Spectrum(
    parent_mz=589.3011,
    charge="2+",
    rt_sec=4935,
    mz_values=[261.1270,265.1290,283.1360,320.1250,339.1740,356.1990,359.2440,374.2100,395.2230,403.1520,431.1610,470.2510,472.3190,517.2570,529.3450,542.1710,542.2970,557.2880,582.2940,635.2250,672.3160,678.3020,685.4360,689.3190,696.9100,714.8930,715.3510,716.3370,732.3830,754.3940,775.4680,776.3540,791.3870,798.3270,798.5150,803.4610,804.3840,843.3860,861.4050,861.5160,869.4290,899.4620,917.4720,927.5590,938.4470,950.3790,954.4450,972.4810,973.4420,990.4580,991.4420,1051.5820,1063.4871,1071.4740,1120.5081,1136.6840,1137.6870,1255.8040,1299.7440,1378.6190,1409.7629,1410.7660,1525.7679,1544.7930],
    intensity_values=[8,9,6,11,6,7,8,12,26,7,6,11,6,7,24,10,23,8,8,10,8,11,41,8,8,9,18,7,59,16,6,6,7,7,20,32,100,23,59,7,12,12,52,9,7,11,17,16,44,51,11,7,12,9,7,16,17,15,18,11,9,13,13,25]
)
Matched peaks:
- y5, 517.2570
- y7 +PW[Trp->Kynurenin], 804.3840
- y8 +L, 917.4720
- b2 +IM[Oxidation], 261.1270
- b3 +L, 374.2100
- b6 +PW[Trp->Kynurenin]D, 776.3540
- y6-H2O, 689.3190
- y8-H2O, 899.4620
- b3-H2O, 356.1990
Best match: IM[Oxidation]LPW[Trp->Kynurenin]DPTGK 0.40
Observed mass: 1176.588 Da

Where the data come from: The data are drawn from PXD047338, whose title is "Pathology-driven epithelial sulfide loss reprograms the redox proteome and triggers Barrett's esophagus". Taxon: Homo sapiens. Recorded for this sample: material: esophageal biopsy. Digestion: trypsin. The measurements were made on timsTOF Pro 2.